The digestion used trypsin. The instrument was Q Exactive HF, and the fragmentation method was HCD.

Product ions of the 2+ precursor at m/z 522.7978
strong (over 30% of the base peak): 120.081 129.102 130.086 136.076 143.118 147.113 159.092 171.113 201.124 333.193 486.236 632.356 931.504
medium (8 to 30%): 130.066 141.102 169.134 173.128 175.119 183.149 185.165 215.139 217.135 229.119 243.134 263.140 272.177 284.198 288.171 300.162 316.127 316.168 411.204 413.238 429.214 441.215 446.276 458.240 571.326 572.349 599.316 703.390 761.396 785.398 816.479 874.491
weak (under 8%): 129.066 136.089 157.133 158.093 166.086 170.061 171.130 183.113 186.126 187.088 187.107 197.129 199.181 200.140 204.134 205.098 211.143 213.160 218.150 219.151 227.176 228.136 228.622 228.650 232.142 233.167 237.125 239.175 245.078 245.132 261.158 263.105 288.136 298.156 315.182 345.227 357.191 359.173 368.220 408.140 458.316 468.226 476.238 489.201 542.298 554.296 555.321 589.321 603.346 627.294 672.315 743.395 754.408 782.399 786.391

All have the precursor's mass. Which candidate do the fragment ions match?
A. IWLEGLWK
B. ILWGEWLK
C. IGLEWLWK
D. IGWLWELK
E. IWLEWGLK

C
How many b and y ions match? 6 for A, 6 for B, 11 for C, 6 for D and 4 for E.

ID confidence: secure
Peak labels: 129.102 y1-H2O, 130.086 y1-NH3, 143.118 a2, 147.113 y1, 159.092 Imm-W, 171.113 b2, 284.198 b3, 315.182 y2-H2O, 316.168 y2-NH3, 333.193 y2, 411.204 int LEW-H2O, 413.238 b4, 429.214 int LEW, 446.276 y3, 486.236 int GLEW, 542.298 int LEWL, 571.326 a5, 599.316 b5, 632.356 y4, 743.395 y5-H2O, 761.396 y5, 874.491 y6, 931.504 y7